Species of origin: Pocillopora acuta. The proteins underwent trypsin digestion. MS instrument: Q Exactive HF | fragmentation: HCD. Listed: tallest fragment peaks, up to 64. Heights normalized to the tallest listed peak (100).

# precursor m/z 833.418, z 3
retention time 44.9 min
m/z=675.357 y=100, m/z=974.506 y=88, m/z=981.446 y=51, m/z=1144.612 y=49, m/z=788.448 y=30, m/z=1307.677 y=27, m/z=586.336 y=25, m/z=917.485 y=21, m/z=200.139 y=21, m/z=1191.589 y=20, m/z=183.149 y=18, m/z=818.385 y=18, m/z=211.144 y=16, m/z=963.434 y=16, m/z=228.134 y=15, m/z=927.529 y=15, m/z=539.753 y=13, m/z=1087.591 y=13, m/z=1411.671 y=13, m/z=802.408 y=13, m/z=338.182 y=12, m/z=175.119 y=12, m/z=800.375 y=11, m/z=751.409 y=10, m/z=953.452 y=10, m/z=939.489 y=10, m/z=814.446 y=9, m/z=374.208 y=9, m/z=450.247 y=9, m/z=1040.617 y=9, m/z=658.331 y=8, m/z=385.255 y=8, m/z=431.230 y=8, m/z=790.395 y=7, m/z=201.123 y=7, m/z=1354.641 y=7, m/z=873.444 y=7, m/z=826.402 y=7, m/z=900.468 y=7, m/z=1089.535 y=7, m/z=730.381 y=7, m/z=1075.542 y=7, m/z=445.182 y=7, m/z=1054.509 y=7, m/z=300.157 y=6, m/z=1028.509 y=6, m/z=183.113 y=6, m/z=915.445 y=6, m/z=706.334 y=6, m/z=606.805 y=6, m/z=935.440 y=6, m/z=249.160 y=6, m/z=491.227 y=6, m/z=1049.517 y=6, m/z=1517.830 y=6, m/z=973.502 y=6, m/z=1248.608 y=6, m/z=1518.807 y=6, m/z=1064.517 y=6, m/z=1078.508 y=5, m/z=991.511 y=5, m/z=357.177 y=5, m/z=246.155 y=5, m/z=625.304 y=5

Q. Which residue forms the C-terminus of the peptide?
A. R = arginine.

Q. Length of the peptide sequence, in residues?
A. Number of residues: 22.

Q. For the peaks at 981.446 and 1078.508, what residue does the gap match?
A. gap=97.062; residue=proline (P); residue mass=97.053

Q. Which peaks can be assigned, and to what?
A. 175.12 is y1 | 246.16 is y2 | 450.25 is y4 | 675.36 is y6 | 338.18 is y6++ | 788.45 is y7 | 917.49 is y8 | 974.51 is y9 | 1087.59 is y10 | 1144.61 is y11 | 1307.68 is y12 | 445.18 is b4 | 818.39 is b7 | 981.45 is b8 | 491.23 is b8++ | 1078.51 is b9 | 539.75 is b9++ | 1191.59 is b10 | 1354.64 is b11 | 1411.67 is b12 | 706.33 is b12++ | 658.33 is y6-NH3 | 800.38 is b7-H2O | 963.43 is b8-H2O | 953.45 is a8 | 183.15 is internal PL-CO | 211.14 is internal PL | 228.13 is internal GLG | 300.16 is internal LGE | 357.18 is internal GLGE | 374.21 is internal PYL | 431.23 is internal PLYG

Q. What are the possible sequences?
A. YGHSPYLYPLYGLGELPQGFAR (confidence 0.99)

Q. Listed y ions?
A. y1, y2, y4, y6, y7, y8, y9, y10, y11 and y12.

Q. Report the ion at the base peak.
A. The m/z 675.357 peak is y6, meaning the last 6 residues (PQGFAR), charge 1+.

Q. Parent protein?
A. Rab GDP dissociation inhibitor (pdam_00016543, A0A3M6TFN9, Pocillopora damicornis), residues 219 to 240; number of other genes with the same peptide: 1.

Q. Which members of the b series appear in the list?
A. b4, b7, b8, b9, b10, b11 and b12.